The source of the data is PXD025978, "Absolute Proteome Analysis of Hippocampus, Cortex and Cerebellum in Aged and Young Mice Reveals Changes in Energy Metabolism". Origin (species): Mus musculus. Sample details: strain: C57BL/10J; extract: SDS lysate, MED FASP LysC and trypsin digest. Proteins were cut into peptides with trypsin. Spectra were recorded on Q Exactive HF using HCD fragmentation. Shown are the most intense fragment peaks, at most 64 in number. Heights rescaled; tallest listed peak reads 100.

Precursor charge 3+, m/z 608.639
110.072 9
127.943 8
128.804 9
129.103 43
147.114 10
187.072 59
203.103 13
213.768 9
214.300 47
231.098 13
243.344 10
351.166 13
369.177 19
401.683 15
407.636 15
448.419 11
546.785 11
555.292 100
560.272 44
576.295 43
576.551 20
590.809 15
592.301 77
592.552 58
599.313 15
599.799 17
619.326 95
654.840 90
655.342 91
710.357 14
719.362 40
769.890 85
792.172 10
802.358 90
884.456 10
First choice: EGVTEAGAPQGGQRTHTK - confident, 99%
Mods: none | Monoisotopic mass: 1822.8922 Da | Share of listed intensity explained: 58% | Protein's organism: Mus musculus | Observed mass: 1822.895 Da
Fragment ions: 555.292: y10 2+, 619.326: y12 2+, 655.342: y13 2+ M+1, 654.840: y13 2+, 769.890: y15 2+, 187.072: b2, 129.103: y1-H2O, 719.362: y14 2+, 369.177: b4-H2O, 590.809: y11 2+, 710.357: y14-H2O 2+, 203.103: internal TE-CO, 231.098: internal TE, 546.785: y10-NH3 2+, 147.114: y1, 884.456: y8, 110.072: Imm-H